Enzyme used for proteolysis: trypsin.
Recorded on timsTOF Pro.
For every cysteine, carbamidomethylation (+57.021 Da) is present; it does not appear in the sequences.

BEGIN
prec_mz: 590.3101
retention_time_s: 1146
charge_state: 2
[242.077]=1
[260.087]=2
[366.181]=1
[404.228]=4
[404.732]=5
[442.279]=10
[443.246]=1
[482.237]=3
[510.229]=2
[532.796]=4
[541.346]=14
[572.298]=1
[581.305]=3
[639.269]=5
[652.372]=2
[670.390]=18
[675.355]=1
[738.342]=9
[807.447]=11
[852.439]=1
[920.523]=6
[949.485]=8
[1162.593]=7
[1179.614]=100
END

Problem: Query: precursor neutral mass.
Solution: Result 1178.606 Da; calc: (m/z − 1.00728) × 2.

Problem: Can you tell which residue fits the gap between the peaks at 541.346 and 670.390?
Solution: Difference 129.044, in line with glutamate (E) (residue mass 129.043).

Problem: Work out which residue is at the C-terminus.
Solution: The residue is arginine (R).

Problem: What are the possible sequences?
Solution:
- DGSLHEVPAVR (confidence 99%)

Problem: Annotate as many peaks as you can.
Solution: 242.077: b_3-18; 260.087: b_3; 404.228: y_7^2; 442.279: y_4; 482.237: a_5; 510.229: b_5; 532.796: y_10^2; 541.346: y_5; 581.305: p-18^2; 639.269: b_6; 652.372: y_6-18; 670.390: y_6; 738.342: b_7; 807.447: y_7; 920.523: y_8; 1179.614: p